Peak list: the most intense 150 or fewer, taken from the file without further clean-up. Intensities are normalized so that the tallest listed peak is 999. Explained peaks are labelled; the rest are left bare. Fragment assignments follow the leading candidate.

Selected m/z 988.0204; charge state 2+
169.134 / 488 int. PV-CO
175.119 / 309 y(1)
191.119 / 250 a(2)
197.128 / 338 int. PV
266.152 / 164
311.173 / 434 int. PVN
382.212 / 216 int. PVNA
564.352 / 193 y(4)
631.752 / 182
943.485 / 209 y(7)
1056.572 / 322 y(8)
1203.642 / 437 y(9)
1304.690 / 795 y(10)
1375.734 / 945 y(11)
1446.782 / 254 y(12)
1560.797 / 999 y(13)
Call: AFPVNAATFLSYEYLLR 99%
Elemental formula: C95H139N21O25; Calculated monoisotopic mass: 1974.0251 Da; Share of listed intensity explained: 95%; Cleavages seen: 9 of 16; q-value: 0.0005; Protein match: Solute carrier family 25 member 45 (Slc25a45, Q8CFJ7); Position in protein: 269-285; Organism: Mus musculus; Observed mass: 1974.026 Da

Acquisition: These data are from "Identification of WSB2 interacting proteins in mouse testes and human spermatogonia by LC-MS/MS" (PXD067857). Species listed for the study: Homo sapiens and Mus musculus. The study identifies proteins interacting with WSB2 in mouse testes and in a human spermatogonia cell line. Lysates were immunoprecipitated with an anti-WSB2 antibody or control IgG and the co-precipitated proteins identified by label-free LC-MS/MS. Recorded for this sample: material: testis lysate; treatment: anti-WSB2 pull-down. Proteins were cut into peptides with trypsin. Acquisition was done on Orbitrap Fusion Lumos. Fragments with a clear isotope pattern were recalculated as singly charged ions.